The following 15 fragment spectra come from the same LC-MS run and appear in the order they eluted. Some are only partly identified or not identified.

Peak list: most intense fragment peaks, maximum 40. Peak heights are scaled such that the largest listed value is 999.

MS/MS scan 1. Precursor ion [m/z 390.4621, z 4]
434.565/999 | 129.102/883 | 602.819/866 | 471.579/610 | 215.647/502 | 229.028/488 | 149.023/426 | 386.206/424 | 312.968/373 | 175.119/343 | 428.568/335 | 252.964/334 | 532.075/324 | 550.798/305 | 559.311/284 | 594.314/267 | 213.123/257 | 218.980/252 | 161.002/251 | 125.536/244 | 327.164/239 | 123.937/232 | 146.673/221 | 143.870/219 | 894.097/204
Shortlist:
#1 KEPSTVSRDEVRR [90%]
Organism: Homo sapiens
Order not fixed by the main ion series: K1-E2, T5-E10, V11-R12
Marked peaks:
434.565/999 [y11+++] | 129.102/883 [?] | 602.819/866 [y10++] | 471.579/610 [?] | 215.647/502 [y3++] | 229.028/488 [?] | 149.023/426 [?] | 386.206/424 [parent-NH3++++] | 312.968/373 [?] | 175.119/343 [y1] | 428.568/335 [?] | 252.964/334 [?] | 532.075/324 [?] | 550.798/305 [y9-NH3++] | 559.311/284 [y9++] | 594.314/267 [y10-NH3++] | 213.123/257 [?] | 218.980/252 [?] | 161.002/251 [?] | 125.536/244 [?] | 327.164/239 [?] | 123.937/232 [?] | 146.673/221 [?] | 143.870/219 [?] | 894.097/204 [?]

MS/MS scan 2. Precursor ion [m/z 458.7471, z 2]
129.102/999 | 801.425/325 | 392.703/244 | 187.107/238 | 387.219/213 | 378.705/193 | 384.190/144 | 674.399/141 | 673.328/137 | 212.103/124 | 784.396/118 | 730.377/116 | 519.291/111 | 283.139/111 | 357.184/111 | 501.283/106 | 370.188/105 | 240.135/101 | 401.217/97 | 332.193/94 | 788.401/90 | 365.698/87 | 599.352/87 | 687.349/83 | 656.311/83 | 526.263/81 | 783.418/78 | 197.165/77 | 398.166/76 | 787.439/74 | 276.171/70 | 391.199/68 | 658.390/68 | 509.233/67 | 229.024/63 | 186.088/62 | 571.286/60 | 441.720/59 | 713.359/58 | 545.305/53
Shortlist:
#1 KFKDPNAP [99%]
Order not fixed by the main ion series: K3-D4, P5-N6
Marked peaks:
129.102/999 [?] | 801.425/325 [b7] | 392.703/244 [b7-NH3++] | 187.107/238 [y2] | 387.219/213 [?] | 378.705/193 [?] | 384.190/144 [?] | 674.399/141 [?] | 673.328/137 [?] | 212.103/124 [?] | 784.396/118 [b7-NH3] | 730.377/116 [?] | 519.291/111 [b4] | 283.139/111 [y3-H2O] | 357.184/111 [b6-NH3++] | 501.283/106 [b4-H2O] | 370.188/105 [?] | 240.135/101 [?] | 401.217/97 [b7++] | 332.193/94 [?] | 788.401/90 [y7] | 365.698/87 [b6++] | 599.352/87 [?] | 687.349/83 [?] | 656.311/83 [?] | 526.263/81 [?] | 783.418/78 [b7-H2O] | 197.165/77 [?] | 398.166/76 [DPNA internal] | 787.439/74 [?] | 276.171/70 [b2] | 391.199/68 [FKD internal] | 658.390/68 [?] | 509.233/67 [?] | 229.024/63 [?] | 186.088/62 [?] | 571.286/60 [?] | 441.720/59 [?] | 713.359/58 [b6-NH3] | 545.305/53 [?]

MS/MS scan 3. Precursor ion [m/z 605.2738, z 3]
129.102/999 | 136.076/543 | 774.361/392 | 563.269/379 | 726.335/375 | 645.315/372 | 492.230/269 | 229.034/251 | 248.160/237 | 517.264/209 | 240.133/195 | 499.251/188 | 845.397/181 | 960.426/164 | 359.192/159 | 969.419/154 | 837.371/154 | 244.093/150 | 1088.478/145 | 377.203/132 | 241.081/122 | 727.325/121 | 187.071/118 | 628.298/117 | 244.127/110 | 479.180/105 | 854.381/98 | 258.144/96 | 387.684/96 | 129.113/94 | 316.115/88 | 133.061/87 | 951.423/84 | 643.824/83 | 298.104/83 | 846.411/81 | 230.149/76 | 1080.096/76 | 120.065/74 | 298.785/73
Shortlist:
#1 KTEGTQEADQYADEKT [99%]
Organism: Homo sapiens
Order not fixed by the main ion series: K1-T2, G4-T5
Marked peaks:
129.102/999 [?] | 136.076/543 [imm(Y)] | 774.361/392 [b7] | 563.269/379 [y5] | 726.335/375 [y6] | 645.315/372 [b6] | 492.230/269 [y4] | 229.034/251 [?] | 248.160/237 [y2] | 517.264/209 [b5] | 240.133/195 [EK-H2O internal] | 499.251/188 [b5-H2O] | 845.397/181 [b8] | 960.426/164 [b9] | 359.192/159 [b3] | 969.419/154 [y8] | 837.371/154 [y7-NH3] | 244.093/150 [DQ internal] | 1088.478/145 [b10] | 377.203/132 [y3] | 241.081/122 [?] | 727.325/121 [?] | 187.071/118 [EG internal] | 628.298/117 [b6-NH3] | 244.127/110 [?] | 479.180/105 [YADE internal] | 854.381/98 [y7] | 258.144/96 [EK internal] | 387.684/96 [b7++] | 129.113/94 [?] | 316.115/88 [EAD internal] | 133.061/87 [?] | 951.423/84 [?] | 643.824/83 [?] | 298.104/83 [EAD-H2O internal] | 846.411/81 [?] | 230.149/76 [b2] | 1080.096/76 [?] | 120.065/74 [y1] | 298.785/73 [?]

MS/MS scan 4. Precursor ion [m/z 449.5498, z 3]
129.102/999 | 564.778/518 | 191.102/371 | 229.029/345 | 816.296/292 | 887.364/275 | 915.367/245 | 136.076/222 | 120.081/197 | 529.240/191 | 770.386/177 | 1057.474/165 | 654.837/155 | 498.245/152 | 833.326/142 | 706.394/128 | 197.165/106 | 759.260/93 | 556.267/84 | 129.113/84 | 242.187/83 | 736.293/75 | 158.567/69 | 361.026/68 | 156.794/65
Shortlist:
#1 KLPC[+57.0215]RDDDGVTA [90%]
Organism: Homo sapiens
Order not fixed by the main ion series: K1-L2, P3-G9, T11-A12
Marked peaks:
129.102/999 [?] | 564.778/518 [?] | 191.102/371 [y2] | 229.029/345 [?] | 816.296/292 [?] | 887.364/275 [?] | 915.367/245 [?] | 136.076/222 [?] | 120.081/197 [?] | 529.240/191 [b9++] | 770.386/177 [?] | 1057.474/165 [b9] | 654.837/155 [?] | 498.245/152 [?] | 833.326/142 [?] | 706.394/128 [?] | 197.165/106 [?] | 759.260/93 [?] | 556.267/84 [?] | 129.113/84 [imm(R)] | 242.187/83 [b2] | 736.293/75 [?] | 158.567/69 [?] | 361.026/68 [?] | 156.794/65 [?]

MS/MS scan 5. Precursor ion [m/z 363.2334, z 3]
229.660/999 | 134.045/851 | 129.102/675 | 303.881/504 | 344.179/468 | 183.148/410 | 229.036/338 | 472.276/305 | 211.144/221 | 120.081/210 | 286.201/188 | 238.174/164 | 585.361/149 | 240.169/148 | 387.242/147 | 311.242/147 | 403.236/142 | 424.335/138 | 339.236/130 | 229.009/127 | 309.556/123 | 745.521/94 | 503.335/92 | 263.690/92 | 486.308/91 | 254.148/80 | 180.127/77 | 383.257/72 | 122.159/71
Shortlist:
#1 KKFVIKPID [99%]
Order not fixed by the main ion series: F3-V4, P7-I8
Marked peaks:
229.660/999 [?] | 134.045/851 [y1] | 129.102/675 [b2++] | 303.881/504 [?] | 344.179/468 [y3] | 183.148/410 [PI-CO internal] | 229.036/338 [?] | 472.276/305 [y4] | 211.144/221 [PI internal] | 120.081/210 [imm(F)] | 286.201/188 [?] | 238.174/164 [?] | 585.361/149 [y5] | 240.169/148 [b2-NH3] | 387.242/147 [b3-NH3] | 311.242/147 [?] | 403.236/142 [?] | 424.335/138 [?] | 339.236/130 [IKP internal] | 229.009/127 [?] | 309.556/123 [?] | 745.521/94 [?] | 503.335/92 [b4] | 263.690/92 [?] | 486.308/91 [b4-NH3] | 254.148/80 [?] | 180.127/77 [?] | 383.257/72 [?] | 122.159/71 [?]

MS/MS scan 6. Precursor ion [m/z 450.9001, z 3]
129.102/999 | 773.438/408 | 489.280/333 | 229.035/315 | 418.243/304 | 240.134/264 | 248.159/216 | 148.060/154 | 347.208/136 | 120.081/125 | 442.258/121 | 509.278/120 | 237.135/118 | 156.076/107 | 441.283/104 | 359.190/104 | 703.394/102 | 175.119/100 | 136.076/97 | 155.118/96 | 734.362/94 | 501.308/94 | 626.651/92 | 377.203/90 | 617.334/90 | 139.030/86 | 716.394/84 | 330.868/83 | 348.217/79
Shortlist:
#1 KAFAAQEDLEKT [99%]
Organism: Homo sapiens
Order not fixed by the main ion series: K1-F3, E7-L9, K11-T12
Marked peaks:
129.102/999 [?] | 773.438/408 [?] | 489.280/333 [b5] | 229.035/315 [?] | 418.243/304 [b4] | 240.134/264 [?] | 248.159/216 [y2] | 148.060/154 [?] | 347.208/136 [b3] | 120.081/125 [imm(F)] | 442.258/121 [?] | 509.278/120 [?] | 237.135/118 [y4-NH3++] | 156.076/107 [?] | 441.283/104 [?] | 359.190/104 [y3-H2O] | 703.394/102 [?] | 175.119/100 [?] | 136.076/97 [?] | 155.118/96 [?] | 734.362/94 [y6] | 501.308/94 [?] | 626.651/92 [?] | 377.203/90 [y3] | 617.334/90 [b6] | 139.030/86 [?] | 716.394/84 [?] | 330.868/83 [?] | 348.217/79 [?]

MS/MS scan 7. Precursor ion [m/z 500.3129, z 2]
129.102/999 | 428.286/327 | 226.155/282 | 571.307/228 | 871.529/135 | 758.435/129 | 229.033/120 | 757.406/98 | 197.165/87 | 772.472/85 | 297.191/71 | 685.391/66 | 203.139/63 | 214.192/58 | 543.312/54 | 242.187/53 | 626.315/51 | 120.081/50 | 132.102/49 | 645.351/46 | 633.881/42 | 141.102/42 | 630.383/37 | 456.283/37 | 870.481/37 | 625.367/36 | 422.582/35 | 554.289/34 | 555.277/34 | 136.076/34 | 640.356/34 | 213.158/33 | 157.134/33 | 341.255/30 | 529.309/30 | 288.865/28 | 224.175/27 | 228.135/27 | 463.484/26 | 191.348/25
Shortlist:
#1 KIQEAVKAL [90%]
#2 KLLRLEDL [10%]
Different peptides fit this precursor.
Organism: Homo sapiens
Order not fixed by the main ion series: E4-K7
Marked peaks (top candidate):
129.102/999 [?] | 428.286/327 [?] | 226.155/282 [?] | 571.307/228 [?] | 871.529/135 [y8] | 758.435/129 [y7] | 229.033/120 [?] | 757.406/98 [?] | 197.165/87 [?] | 772.472/85 [?] | 297.191/71 [?] | 685.391/66 [?] | 203.139/63 [y2] | 214.192/58 [a2] | 543.312/54 [?] | 242.187/53 [b2] | 626.315/51 [?] | 120.081/50 [?] | 132.102/49 [y1] | 645.351/46 [?] | 633.881/42 [?] | 141.102/42 [?] | 630.383/37 [y6] | 456.283/37 [?] | 870.481/37 [?] | 625.367/36 [?] | 422.582/35 [?] | 554.289/34 [?] | 555.277/34 [?] | 136.076/34 [?] | 640.356/34 [?] | 213.158/33 [?] | 157.134/33 [?] | 341.255/30 [?] | 529.309/30 [?] | 288.865/28 [?] | 224.175/27 [b2-H2O] | 228.135/27 [?] | 463.484/26 [?] | 191.348/25 [?]

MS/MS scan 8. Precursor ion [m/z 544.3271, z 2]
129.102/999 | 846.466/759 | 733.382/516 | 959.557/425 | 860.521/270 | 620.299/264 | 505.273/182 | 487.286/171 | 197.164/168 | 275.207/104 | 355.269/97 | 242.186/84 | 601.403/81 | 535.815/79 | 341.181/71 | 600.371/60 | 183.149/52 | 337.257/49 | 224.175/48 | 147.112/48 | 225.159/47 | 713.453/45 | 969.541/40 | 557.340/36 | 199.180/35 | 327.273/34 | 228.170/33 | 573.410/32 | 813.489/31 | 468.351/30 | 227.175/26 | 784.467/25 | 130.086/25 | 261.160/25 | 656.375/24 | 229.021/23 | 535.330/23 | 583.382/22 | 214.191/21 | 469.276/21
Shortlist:
#1 KLILDSARAT [99%]
Organism: Homo sapiens
Order not fixed by the main ion series: S6-T10
Marked peaks:
129.102/999 [?] | 846.466/759 [y8] | 733.382/516 [y7] | 959.557/425 [y9] | 860.521/270 [?] | 620.299/264 [y6] | 505.273/182 [y5] | 487.286/171 [?] | 197.164/168 [?] | 275.207/104 [?] | 355.269/97 [b3] | 242.186/84 [b2] | 601.403/81 [?] | 535.815/79 [parent-NH3++] | 341.181/71 [?] | 600.371/60 [?] | 183.149/52 [?] | 337.257/49 [b3-H2O] | 224.175/48 [b2-H2O] | 147.112/48 [?] | 225.159/47 [b2-NH3] | 713.453/45 [?] | 969.541/40 [?] | 557.340/36 [?] | 199.180/35 [LI-CO internal] | 327.273/34 [a3] | 228.170/33 [?] | 573.410/32 [?] | 813.489/31 [?] | 468.351/30 [b4] | 227.175/26 [LI internal] | 784.467/25 [?] | 130.086/25 [?] | 261.160/25 [?] | 656.375/24 [?] | 229.021/23 [?] | 535.330/23 [?] | 583.382/22 [b5] | 214.191/21 [a2] | 469.276/21 [?]
Probable co-eluting peptide: KVFLLPDKK (2+, m/z 544.35): y1 147.112, b2 228.170, y2 275.207, y4 487.286, y5 600.371, b5 601.403, y6 713.453, b7 813.489, y7 860.521

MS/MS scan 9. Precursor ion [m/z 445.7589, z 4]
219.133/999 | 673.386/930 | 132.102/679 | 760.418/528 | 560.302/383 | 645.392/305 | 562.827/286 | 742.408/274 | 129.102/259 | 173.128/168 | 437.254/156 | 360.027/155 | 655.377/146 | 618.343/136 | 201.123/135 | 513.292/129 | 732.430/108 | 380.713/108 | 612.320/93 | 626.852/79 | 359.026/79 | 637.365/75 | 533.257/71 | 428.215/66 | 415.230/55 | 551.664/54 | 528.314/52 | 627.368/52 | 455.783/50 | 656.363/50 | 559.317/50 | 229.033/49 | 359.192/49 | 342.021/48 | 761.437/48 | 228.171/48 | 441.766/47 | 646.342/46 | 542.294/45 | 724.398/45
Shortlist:
#1 KQASLQVDRLPQQIR [90%]
Organism: Homo sapiens
Order not fixed by the main ion series: K1-S4, R9-R15
Marked peaks:
219.133/999 [?] | 673.386/930 [?] | 132.102/679 [?] | 760.418/528 [?] | 560.302/383 [?] | 645.392/305 [?] | 562.827/286 [y9++] | 742.408/274 [?] | 129.102/259 [?] | 173.128/168 [?] | 437.254/156 [?] | 360.027/155 [?] | 655.377/146 [?] | 618.343/136 [y10-NH3++] | 201.123/135 [?] | 513.292/129 [y8++] | 732.430/108 [?] | 380.713/108 [?] | 612.320/93 [?] | 626.852/79 [y10++] | 359.026/79 [?] | 637.365/75 [?] | 533.257/71 [?] | 428.215/66 [?] | 415.230/55 [b4] | 551.664/54 [?] | 528.314/52 [b5] | 627.368/52 [?] | 455.783/50 [y7++] | 656.363/50 [b6] | 559.317/50 [?] | 229.033/49 [?] | 359.192/49 [?] | 342.021/48 [?] | 761.437/48 [?] | 228.171/48 [?] | 441.766/47 [?] | 646.342/46 [?] | 542.294/45 [?] | 724.398/45 [?]

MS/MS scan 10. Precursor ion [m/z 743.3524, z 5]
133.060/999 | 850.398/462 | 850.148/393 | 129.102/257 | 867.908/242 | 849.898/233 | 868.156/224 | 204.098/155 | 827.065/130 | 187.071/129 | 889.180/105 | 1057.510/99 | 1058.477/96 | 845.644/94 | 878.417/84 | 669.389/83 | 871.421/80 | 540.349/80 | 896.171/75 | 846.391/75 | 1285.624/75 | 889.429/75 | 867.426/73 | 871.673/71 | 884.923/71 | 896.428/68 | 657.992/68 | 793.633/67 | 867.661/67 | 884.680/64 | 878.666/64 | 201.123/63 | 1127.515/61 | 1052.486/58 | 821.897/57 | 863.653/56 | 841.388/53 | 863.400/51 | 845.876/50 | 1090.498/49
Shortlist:
#1 KVAQLEAQC[+57.0215]QEPC[+57.0215]KDTVQIHDITGKDC[+57.0215]QDIAN [60%]
Marked peaks:
133.060/999 [y1] | 850.398/462 [?] | 850.148/393 [?] | 129.102/257 [?] | 867.908/242 [?] | 849.898/233 [?] | 868.156/224 [?] | 204.098/155 [y2] | 827.065/130 [b21+++] | 187.071/129 [y2-NH3] | 889.180/105 [?] | 1057.510/99 [b18++] | 1058.477/96 [y27+++] | 845.644/94 [?] | 878.417/84 [?] | 669.389/83 [b6] | 871.421/80 [?] | 540.349/80 [b5] | 896.171/75 [?] | 846.391/75 [?] | 1285.624/75 [b11] | 889.429/75 [?] | 867.426/73 [?] | 871.673/71 [?] | 884.923/71 [?] | 896.428/68 [?] | 657.992/68 [?] | 793.633/67 [?] | 867.661/67 [?] | 884.680/64 [?] | 878.666/64 [?] | 201.123/63 [?] | 1127.515/61 [?] | 1052.486/58 [?] | 821.897/57 [?] | 863.653/56 [?] | 841.388/53 [?] | 863.400/51 [?] | 845.876/50 [?] | 1090.498/49 [?]

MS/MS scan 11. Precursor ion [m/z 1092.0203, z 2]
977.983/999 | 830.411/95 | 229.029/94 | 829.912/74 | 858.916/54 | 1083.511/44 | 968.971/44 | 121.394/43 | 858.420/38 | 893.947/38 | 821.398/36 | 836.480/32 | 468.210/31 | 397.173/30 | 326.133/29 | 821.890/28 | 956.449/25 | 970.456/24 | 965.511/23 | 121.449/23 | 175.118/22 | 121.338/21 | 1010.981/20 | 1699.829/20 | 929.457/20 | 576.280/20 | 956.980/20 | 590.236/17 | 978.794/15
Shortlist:
#1 [+42.0106]-ADPAAGPPPSEGEESTVRFAR [90%]
Organism: Homo sapiens
Order not fixed by the main ion series: A1-D2, P7-E13, S15-A20
Marked peaks:
977.983/999 [y19++] | 830.411/95 [y15++ 13C] | 229.029/94 [?] | 829.912/74 [y15++] | 858.916/54 [y16++ 13C] | 1083.511/44 [parent-NH3++] | 968.971/44 [y19-H2O++] | 121.394/43 [?] | 858.420/38 [y16++] | 893.947/38 [y17++] | 821.398/36 [y15-NH3++] | 836.480/32 [y7] | 468.210/31 [b5] | 397.173/30 [b4] | 326.133/29 [b3] | 821.890/28 [?] | 956.449/25 [?] | 970.456/24 [?] | 965.511/23 [y8] | 121.449/23 [?] | 175.118/22 [y1] | 121.338/21 [?] | 1010.981/20 [?] | 1699.829/20 [?] | 929.457/20 [y18++] | 576.280/20 [?] | 956.980/20 [?] | 590.236/17 [?] | 978.794/15 [?]

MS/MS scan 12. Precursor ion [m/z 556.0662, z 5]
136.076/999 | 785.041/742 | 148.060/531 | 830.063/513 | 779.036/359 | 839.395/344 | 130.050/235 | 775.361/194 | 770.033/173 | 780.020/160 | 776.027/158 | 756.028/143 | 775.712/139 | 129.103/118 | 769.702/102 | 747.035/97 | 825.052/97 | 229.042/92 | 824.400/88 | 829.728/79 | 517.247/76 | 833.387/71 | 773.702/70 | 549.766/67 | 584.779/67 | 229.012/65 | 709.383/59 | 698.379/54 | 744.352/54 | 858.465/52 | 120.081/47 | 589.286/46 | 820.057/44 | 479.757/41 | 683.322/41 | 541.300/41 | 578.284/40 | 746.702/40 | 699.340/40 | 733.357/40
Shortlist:
#1 KETRASERAEMMELNDRFASYIE [90%]
Organism: Homo sapiens
Order not fixed by the main ion series: K1-R8, A9-M11, M12-E13, L14-R17, F18-A19
Marked peaks:
136.076/999 [imm(Y)] | 785.041/742 [b20+++] | 148.060/531 [y1] | 830.063/513 [?] | 779.036/359 [?] | 839.395/344 [b21+++] | 130.050/235 [y1-H2O] | 775.361/194 [b13++] | 770.033/173 [?] | 780.020/160 [?] | 776.027/158 [?] | 756.028/143 [b19+++] | 775.712/139 [?] | 129.103/118 [?] | 769.702/102 [?] | 747.035/97 [?] | 825.052/97 [?] | 229.042/92 [?] | 824.400/88 [?] | 829.728/79 [?] | 517.247/76 [b13+++] | 833.387/71 [?] | 773.702/70 [?] | 549.766/67 [?] | 584.779/67 [?] | 229.012/65 [?] | 709.383/59 [?] | 698.379/54 [?] | 744.352/54 [y12++] | 858.465/52 [?] | 120.081/47 [imm(F)] | 589.286/46 [?] | 820.057/44 [?] | 479.757/41 [b8++] | 683.322/41 [b17+++] | 541.300/41 [?] | 578.284/40 [?] | 746.702/40 [?] | 699.340/40 [?] | 733.357/40 [?]

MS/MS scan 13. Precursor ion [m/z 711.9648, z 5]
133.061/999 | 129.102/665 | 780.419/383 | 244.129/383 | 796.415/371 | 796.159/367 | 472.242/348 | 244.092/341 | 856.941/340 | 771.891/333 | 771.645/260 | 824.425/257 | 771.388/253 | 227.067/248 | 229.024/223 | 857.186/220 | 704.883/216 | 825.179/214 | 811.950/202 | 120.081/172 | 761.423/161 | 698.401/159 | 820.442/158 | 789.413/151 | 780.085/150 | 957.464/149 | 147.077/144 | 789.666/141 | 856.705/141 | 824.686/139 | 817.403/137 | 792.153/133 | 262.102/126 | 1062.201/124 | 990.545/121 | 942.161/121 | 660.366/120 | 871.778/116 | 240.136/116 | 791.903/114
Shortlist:
#1 KEVDPQGQRTIGVITKLDLMDEGTDARDVLEN [90%]
Organism: Homo sapiens
Order not fixed by the main ion series: K1-D4, P5-V13, K16-D18, L19-D21, E22-L30
Marked peaks:
133.061/999 [y1] | 129.102/665 [?] | 780.419/383 [b21+++ 13C] | 244.129/383 [?] | 796.415/371 [?] | 796.159/367 [?] | 472.242/348 [b4] | 244.092/341 [y2-H2O] | 856.941/340 [?] | 771.891/333 [?] | 771.645/260 [?] | 824.425/257 [?] | 771.388/253 [?] | 227.067/248 [?] | 229.024/223 [?] | 857.186/220 [?] | 704.883/216 [b13++] | 825.179/214 [?] | 811.950/202 [b15++] | 120.081/172 [?] | 761.423/161 [b14++] | 698.401/159 [?] | 820.442/158 [?] | 789.413/151 [?] | 780.085/150 [b21+++] | 957.464/149 [?] | 147.077/144 [?] | 789.666/141 [?] | 856.705/141 [?] | 824.686/139 [?] | 817.403/137 [?] | 792.153/133 [?] | 262.102/126 [y2] | 1062.201/124 [?] | 990.545/121 [?] | 942.161/121 [?] | 660.366/120 [b18+++] | 871.778/116 [?] | 240.136/116 [b2-H2O] | 791.903/114 [?]

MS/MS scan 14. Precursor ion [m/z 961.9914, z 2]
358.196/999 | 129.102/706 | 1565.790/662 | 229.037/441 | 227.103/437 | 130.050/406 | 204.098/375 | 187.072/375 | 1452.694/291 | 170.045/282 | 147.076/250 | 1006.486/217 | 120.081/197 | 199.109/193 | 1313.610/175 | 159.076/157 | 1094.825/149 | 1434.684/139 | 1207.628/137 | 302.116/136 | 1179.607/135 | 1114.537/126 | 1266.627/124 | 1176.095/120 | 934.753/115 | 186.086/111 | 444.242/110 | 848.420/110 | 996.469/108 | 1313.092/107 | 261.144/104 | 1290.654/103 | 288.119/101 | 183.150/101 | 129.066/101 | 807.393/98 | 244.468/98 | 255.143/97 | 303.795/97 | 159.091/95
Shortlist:
#1 KVSSFEEKMISDAIPEL [90%]
Organism: Homo sapiens
Order not fixed by the main ion series: K1-V2, S3-E7, K8-I10, D12-A13, E16-L17
Marked peaks:
358.196/999 [y3] | 129.102/706 [?] | 1565.790/662 [b14] | 229.037/441 [?] | 227.103/437 [?] | 130.050/406 [?] | 204.098/375 [?] | 187.072/375 [?] | 1452.694/291 [b13] | 170.045/282 [?] | 147.076/250 [?] | 1006.486/217 [?] | 120.081/197 [imm(F)] | 199.109/193 [?] | 1313.610/175 [?] | 159.076/157 [?] | 1094.825/149 [?] | 1434.684/139 [b13-H2O] | 1207.628/137 [?] | 302.116/136 [?] | 1179.607/135 [b10] | 1114.537/126 [?] | 1266.627/124 [b11] | 1176.095/120 [?] | 934.753/115 [?] | 186.086/111 [?] | 444.242/110 [?] | 848.420/110 [y15++] | 996.469/108 [?] | 1313.092/107 [?] | 261.144/104 [y2] | 1290.654/103 [?] | 288.119/101 [?] | 183.150/101 [?] | 129.066/101 [?] | 807.393/98 [b7] | 244.468/98 [?] | 255.143/97 [?] | 303.795/97 [?] | 159.091/95 [?]

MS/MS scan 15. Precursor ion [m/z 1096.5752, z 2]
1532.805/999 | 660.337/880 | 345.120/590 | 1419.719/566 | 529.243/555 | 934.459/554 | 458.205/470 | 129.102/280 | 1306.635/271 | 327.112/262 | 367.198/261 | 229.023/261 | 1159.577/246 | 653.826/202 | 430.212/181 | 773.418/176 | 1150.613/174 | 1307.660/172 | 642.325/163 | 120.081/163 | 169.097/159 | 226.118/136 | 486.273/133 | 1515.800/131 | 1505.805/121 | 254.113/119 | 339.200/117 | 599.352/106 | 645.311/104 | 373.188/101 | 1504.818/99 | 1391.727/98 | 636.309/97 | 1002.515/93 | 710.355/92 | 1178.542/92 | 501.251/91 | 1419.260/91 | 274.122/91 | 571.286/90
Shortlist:
#1 KLGYAGNTEPQFIIPSC[+57.0215]IAI [90%]
Order not fixed by the main ion series: K1-E9, P10-Q11, P15-I20
Marked peaks:
1532.805/999 [b14] | 660.337/880 [y6] | 345.120/590 [PSC[+57.0215] internal] | 1419.719/566 [b13] | 529.243/555 [PSC[+57.0215]IA internal] | 934.459/554 [b9] | 458.205/470 [IPSC[+57.0215] internal] | 129.102/280 [?] | 1306.635/271 [b12] | 327.112/262 [PSC[+57.0215]-H2O internal] | 367.198/261 [?] | 229.023/261 [?] | 1159.577/246 [b11] | 653.826/202 [b12++] | 430.212/181 [?] | 773.418/176 [y7] | 1150.613/174 [?] | 1307.660/172 [?] | 642.325/163 [y6-H2O] | 120.081/163 [imm(F)] | 169.097/159 [?] | 226.118/136 [PQ internal] | 486.273/133 [PQFI internal] | 1515.800/131 [?] | 1505.805/121 [?] | 254.113/119 [?] | 339.200/117 [?] | 599.352/106 [PQFII internal] | 645.311/104 [b12-NH3++] | 373.188/101 [PQF internal] | 1504.818/99 [a14] | 1391.727/98 [a13] | 636.309/97 [?] | 1002.515/93 [?] | 710.355/92 [?] | 1178.542/92 [?] | 501.251/91 [?] | 1419.260/91 [?] | 274.122/91 [C[+57.0215]I internal] | 571.286/90 [b11-H2O++]

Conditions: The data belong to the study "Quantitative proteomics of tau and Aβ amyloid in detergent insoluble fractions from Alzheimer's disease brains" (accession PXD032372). Sample source (organism): Homo sapiens. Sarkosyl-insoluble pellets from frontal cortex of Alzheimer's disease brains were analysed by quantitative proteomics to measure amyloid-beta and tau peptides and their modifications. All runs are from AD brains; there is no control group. The sample: material: frontal cortex; clinical group: Alzheimer's disease. Digestion: Lys-N. Fragmentation by HCD; spectra measured on Orbitrap Eclipse.